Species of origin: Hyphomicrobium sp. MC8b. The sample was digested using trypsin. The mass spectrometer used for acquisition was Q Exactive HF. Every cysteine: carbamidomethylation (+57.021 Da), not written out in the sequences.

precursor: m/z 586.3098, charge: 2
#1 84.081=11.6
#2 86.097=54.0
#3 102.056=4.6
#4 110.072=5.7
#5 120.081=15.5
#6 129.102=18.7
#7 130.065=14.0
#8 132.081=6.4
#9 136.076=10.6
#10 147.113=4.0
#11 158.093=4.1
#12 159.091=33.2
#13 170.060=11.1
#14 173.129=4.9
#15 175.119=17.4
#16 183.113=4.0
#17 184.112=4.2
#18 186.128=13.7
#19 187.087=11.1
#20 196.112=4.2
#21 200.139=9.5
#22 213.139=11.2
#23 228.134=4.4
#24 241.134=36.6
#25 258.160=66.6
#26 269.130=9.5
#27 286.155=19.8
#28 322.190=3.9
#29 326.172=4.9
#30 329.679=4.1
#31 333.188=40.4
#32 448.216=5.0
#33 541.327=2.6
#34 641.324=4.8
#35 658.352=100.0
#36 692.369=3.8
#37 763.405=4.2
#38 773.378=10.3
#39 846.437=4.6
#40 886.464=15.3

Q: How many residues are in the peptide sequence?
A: Peptide length = 10 residues.

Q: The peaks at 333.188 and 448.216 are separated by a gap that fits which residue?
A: The step is 115.028; aspartate (D) has residue mass 115.027 and matches it.

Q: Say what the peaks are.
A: {"175.119": "y1 +R", "333.188": "y3 +GT", "448.216": "y4 +D", "658.352": "y6 +PI", "329.679": "y6^2", "773.378": "y7 +D", "886.464": "y8 +I", "286.155": "b2 +WV", "158.093": "y1-NH3", "641.324": "y6-NH3", "258.160": "a2", "326.172": "internal IDP", "86.097": "imm. L/I", "159.091": "imm. W"}

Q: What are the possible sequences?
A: WVIDPIDGTR
Probability: 99%
Runners-up: none found